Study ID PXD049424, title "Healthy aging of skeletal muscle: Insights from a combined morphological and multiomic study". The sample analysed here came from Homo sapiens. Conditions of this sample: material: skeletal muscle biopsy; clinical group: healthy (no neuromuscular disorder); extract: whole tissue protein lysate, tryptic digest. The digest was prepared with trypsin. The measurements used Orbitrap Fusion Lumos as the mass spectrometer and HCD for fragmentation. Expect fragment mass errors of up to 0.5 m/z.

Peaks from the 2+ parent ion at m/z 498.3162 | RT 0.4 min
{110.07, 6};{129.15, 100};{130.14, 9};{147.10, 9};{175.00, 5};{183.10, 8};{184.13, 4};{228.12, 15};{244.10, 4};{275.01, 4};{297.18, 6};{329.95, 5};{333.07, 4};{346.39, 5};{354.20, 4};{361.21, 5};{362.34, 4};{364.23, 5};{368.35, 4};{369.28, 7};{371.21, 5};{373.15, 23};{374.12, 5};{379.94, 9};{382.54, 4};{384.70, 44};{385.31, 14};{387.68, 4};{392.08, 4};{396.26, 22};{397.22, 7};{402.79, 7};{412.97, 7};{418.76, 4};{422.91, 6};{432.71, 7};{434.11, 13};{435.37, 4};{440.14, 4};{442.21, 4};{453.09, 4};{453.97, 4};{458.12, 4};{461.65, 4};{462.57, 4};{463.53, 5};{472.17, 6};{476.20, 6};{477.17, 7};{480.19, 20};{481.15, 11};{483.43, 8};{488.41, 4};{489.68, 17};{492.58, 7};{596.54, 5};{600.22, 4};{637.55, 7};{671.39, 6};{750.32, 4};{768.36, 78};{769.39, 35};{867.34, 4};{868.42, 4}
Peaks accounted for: 147.10 (y1 +K), 373.15 (y3 +PE), 472.17 (y4 +V), 671.39 (y6 +AK), 768.36 (y7 +P), 384.70 (y7++), 434.11 (y8++ +V), 228.12 (b2 +KV), 396.26 (b4 +PA), 129.15 (y1-H2O), 750.32 (y7-H2O), 297.18 (a3), 374.12 (y3 13C), 397.22 (b4 13C), 769.39 (y7 13C)
Candidates:
* KVPAKVPEK: 99%
Calculated mass: 994.6175 Da
Intensity explained: 56%
Bonds covered: 7 of 8